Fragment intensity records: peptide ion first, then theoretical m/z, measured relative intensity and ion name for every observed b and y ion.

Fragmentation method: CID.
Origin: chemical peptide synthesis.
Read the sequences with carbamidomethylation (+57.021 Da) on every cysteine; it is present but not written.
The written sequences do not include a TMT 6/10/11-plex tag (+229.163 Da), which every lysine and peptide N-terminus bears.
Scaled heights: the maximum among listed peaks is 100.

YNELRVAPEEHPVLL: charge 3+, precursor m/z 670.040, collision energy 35
245.186	2	y2
441.307	15	y4
453.256	4	b5++
538.309	4	b7++
636.319	23	b3
651.356	17	b9++
686.901	12	y12++
707.409	4	y6
715.878	31	b10++
784.407	100	b11++
882.468	4	b13++
933.504	4	y8

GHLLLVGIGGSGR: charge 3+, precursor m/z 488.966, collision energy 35
175.119	3	y1
188.601	2	y4++
232.140	3	y2
269.171	6	b3++
273.653	3	y6++
319.172	2	y3
325.713	39	b4++
351.698	5	y8++
376.194	60	y4
382.255	100	b5++
408.240	4	y9++
424.251	6	b2
431.789	69	b6++
433.215	65	y5
460.300	69	b7++
464.782	6	y10++
516.842	35	b8++
521.324	2	y11++
537.335	8	b3
545.353	48	b9++
546.299	20	y6
573.863	6	b10++
589.854	2	y12++
603.321	68	y7
617.379	8	b11++
645.890	2	b12++
650.419	10	b4
702.389	22	y8
763.503	7	b5
815.473	8	y9
919.593	3	b7

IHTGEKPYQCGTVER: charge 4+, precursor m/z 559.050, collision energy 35
175.119	4	y1
240.660	5	b2++
291.184	6	b3++
304.162	5	y2
319.695	4	b4++
343.254	9	b1
361.169	13	y6++
375.566	60	b6+++
384.216	13	b5++
403.230	10	y3
407.917	15	b7+++
425.198	4	y7++
462.271	44	b8+++
480.313	20	b2
489.592	19	y10+++
504.957	68	b9+++
506.729	4	y8++
532.607	16	y11+++
561.299	18	y5
562.845	100	b6++
577.308	13	b11+++
581.361	2	b3
585.296	28	y13+++
610.991	4	b12+++
611.371	5	b7++
630.982	1	y14+++
638.382	7	b4
644.013	1	b13+++
687.028	18	b14+++
692.903	16	b8++
721.330	60	y6
733.885	15	y10++
756.932	21	b9++
767.425	5	b5
798.406	8	y11++
826.917	8	y12++
849.388	22	y7
865.458	1	b11++
877.441	4	y13++
1012.452	5	y8
1109.504	10	y9

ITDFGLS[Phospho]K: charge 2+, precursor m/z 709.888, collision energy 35
343.254	16	b1
376.276	39	y1
430.728	1	y5++
444.302	9	b2
488.241	2	y6++
538.765	2	y7++
543.274	5	y2
559.329	100	b3
656.358	5	y3
713.380	1	y4
763.419	25	b5
860.448	33	y5
876.503	11	b6
975.475	3	y6
1043.501	5	b7
1076.523	7	y7